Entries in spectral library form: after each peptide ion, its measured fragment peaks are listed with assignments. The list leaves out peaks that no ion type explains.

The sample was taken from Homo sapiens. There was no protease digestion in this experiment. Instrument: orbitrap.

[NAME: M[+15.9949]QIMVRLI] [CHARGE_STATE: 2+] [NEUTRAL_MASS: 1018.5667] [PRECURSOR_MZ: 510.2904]
# m/z, I(rel), label
132.1024, 977, y1
212.1036, 986, b2-CH4SO
245.1322, 360, internal IM
259.0755, 450, b2-NH3
276.1021, 1515, b2
325.1879, 575, b3-CH4SO
364.2350, 314, y6-NH3(2+)
384.2616, 601, y3-NH3
387.2183, 617, internal MVR
389.1866, 938, b3
401.2882, 1492, y3
500.3035, 565, internal IMVR
500.3568, 2844, y4
631.3978, 10000, y5
744.4822, 8013, y6
855.5150, 3665, y7-NH3
872.5416, 1868, y7
Match confidence: confident, 99%

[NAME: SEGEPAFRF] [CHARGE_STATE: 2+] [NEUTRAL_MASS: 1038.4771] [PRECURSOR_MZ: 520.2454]
# m/z, I(rel), label
120.0811, 3826, imm. F
141.1027, 324, internal PA-CO
166.0868, 814, y1
169.0975, 512, internal PA
187.0718, 708, internal EG
189.0875, 3840, a2
217.0825, 2693, b2
256.0933, 312, b3-H2O
274.1043, 1761, b3
305.1615, 435, y2-NH3
322.1884, 329, y2
452.2292, 347, y3-NH3
469.2578, 409, y3
472.2685, 326, internal PAFR
540.2941, 1049, y4
620.3202, 1021, y5-NH3
637.3474, 10000, y5
823.4120, 4343, y7
Match confidence: confident, 99%

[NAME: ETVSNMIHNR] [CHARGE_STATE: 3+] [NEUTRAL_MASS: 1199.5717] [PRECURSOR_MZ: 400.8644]
# m/z, I(rel), label
175.1195, 5562, y1
203.1030, 1624, a2
213.0876, 1323, b2-H2O
213.6145, 1337, y3(2+)
231.0971, 1130, b2
272.1367, 1010, y2-NH3
289.1629, 2859, y2
333.1235, 1058, internal SNM
335.6761, 824, y5(2+)
409.1955, 1311, y3-NH3
426.2218, 10000, y3
539.3059, 7959, y4
670.3467, 5229, y5
784.3899, 1425, y6
854.3882, 2109, y7-NH3
871.4227, 6094, y7
Match confidence: confident, 99%